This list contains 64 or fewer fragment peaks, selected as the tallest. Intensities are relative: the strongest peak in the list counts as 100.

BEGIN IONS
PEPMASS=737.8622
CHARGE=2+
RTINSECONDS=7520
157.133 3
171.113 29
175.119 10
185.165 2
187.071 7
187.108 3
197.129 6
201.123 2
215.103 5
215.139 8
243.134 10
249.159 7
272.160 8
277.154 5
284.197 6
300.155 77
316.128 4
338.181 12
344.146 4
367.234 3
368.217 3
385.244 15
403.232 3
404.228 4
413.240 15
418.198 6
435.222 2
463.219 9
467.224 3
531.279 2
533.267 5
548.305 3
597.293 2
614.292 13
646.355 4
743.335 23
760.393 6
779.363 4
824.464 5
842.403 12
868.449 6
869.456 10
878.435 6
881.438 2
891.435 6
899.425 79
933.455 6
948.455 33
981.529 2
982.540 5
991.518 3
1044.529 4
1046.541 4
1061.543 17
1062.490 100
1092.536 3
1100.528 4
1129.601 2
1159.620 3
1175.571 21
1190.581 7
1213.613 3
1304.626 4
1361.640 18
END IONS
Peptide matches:
- IGEIYGVEFEYR	very strong
PTMs: none
Intensity explained: 69%
Bonds covered: 11 of 11
Species: Aquifex aeolicus
Matched peaks: 171.113 (b2), 175.119 (y1), 187.071 (internal GE), 215.139 (internal EI-CO), 243.134 (internal EI), 249.159 (internal IY-CO), 272.160 (a3), 277.154 (internal IY), 300.155 (b3), 338.181 (y2), 385.244 (a4), 413.240 (b4), 463.219 (internal GEIY), 467.224 (y3), 614.292 (y4), 743.335 (y5), 842.403 (y6), 899.425 (y7), 1062.490 (y8), 1175.571 (y9), 1304.626 (y10), 1361.640 (y11)

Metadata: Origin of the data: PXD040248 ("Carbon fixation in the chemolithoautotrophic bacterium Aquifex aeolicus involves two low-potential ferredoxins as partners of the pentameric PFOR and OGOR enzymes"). The analysed material came from Aquifex aeolicus. Sample details: strain: VF5; material: cells; medium: SME mineral medium with thiosulfate under H2/CO2; time: late exponential phase; extract: total protein extract (5% SDS), S-Trap digestion. The proteins were cleaved with trypsin. Instrument = Q Exactive; fragmentation = HCD.